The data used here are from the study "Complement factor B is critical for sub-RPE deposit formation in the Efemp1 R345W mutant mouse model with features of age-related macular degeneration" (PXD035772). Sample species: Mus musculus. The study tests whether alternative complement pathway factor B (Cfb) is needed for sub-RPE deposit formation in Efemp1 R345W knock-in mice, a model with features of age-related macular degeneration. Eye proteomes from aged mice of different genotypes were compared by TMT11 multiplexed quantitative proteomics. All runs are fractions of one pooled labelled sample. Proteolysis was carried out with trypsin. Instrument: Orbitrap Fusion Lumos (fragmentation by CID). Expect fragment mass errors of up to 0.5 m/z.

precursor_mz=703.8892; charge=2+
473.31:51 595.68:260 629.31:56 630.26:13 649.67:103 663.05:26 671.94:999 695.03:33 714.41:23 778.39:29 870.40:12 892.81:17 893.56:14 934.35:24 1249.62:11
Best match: (+229.16)-GNLDM(+15.99)SAPK(+229.16)
Confidence: good
Modifications: a TMT 6/10/11-plex tag on the N-terminus, oxidation on M5 and a TMT 6/10/11-plex tag on K9; Chemical formula: C54[13C]8H105N13[15N]2O19S; Theoretical neutral mass: 1405.7641 Da; Error: -0.2 ppm; Backbone bonds with an ion: 2 of 8; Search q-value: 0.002; Source protein: AHNAK nucleoprotein (Ahnak, E9Q616); Position in protein: 1082-1090; Taxon: Mus musculus
Matched peaks: {"b4+": 629.31, "y2+": 473.31, "prec-H2O++": 695.03, "y5+": 778.39, "b7+": 934.35, "b4+ 13C": 630.26}